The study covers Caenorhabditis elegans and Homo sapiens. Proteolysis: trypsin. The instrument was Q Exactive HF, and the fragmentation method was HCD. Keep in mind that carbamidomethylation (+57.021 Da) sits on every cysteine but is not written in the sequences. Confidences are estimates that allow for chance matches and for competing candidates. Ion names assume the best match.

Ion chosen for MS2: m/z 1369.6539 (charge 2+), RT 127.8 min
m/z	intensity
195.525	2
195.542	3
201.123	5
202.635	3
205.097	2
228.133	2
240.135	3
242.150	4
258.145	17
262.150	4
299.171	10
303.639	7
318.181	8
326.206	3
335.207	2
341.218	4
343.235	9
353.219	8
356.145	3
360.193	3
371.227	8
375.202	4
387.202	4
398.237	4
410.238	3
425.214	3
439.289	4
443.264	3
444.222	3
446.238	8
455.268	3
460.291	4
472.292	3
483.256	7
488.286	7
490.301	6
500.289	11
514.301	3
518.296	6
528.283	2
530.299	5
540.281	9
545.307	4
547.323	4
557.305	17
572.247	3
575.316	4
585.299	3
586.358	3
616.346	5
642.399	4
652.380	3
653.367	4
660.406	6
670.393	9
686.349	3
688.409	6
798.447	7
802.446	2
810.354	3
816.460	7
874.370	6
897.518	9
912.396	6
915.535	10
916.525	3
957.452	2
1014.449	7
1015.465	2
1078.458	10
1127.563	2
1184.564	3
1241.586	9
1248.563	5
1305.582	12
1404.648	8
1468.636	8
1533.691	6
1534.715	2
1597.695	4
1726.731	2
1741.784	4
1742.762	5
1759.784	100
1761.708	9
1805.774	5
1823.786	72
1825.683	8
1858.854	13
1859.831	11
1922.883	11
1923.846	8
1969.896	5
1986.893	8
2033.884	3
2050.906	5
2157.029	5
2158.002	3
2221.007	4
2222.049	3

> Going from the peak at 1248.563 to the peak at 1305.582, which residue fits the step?
Subtraction gives 57.019, which matches the residue mass of glycine (G) (57.021).

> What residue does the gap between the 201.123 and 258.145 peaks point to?
Gap 57.022: glycine (G), residue mass 57.021.

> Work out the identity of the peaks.
201.123: b2+; 205.097: int. FG; 228.133: int. QV; 240.135: b3-H2O+; 242.150: int. LQ; 258.145: b3+; 262.150: y2+; 299.171: int. GLQ; 318.181: int. GLF; 341.218: int. LQV; 343.235: a4+; 353.219: b4-H2O+; 356.145: int. PEE; 371.227: b4+; 375.202: int. GLFG; 398.237: int. GLQV; 425.214: y3+; 446.238: int. FGLQ; 490.301: a5+; 500.289: b5-H2O+; 518.296: b5+; 547.323: a6+; 557.305: b6-H2O+; 572.247: y4+; 575.316: b6+; 660.406: a7+; 670.393: b7-H2O+; 688.409: b7+; 798.447: b8-H2O+; 816.460: b8+; 874.370: y7+; 897.518: b9-H2O+; 912.396: y16++; 915.535: b9+; 1078.458: y9+; 1184.564: y11-CH4SO+; 1241.586: y12-CH4SO+; 1248.563: y11+; 1305.582: y12+; 1404.648: y13-CH4SO+; 1468.636: y13+; 1533.691: y14-CH4SO+; 1597.695: y14+; 1726.731: y15+; 1759.784: y16-CH4SO+; 1805.774: y16-H2O+; 1823.786: y16+; 1858.854: y17-CH4SO+; 2033.884: y18-NH3+; 2050.906: y18+; 2157.029: y20-CH4SO+; 2221.007: y20+

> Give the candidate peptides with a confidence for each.
1. SLGLFGLQVPEEYGGLGFSNTM(ox)YSR - 99%

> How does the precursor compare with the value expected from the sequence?
Computed m/z 1369.6602, giving -4.6 ppm error.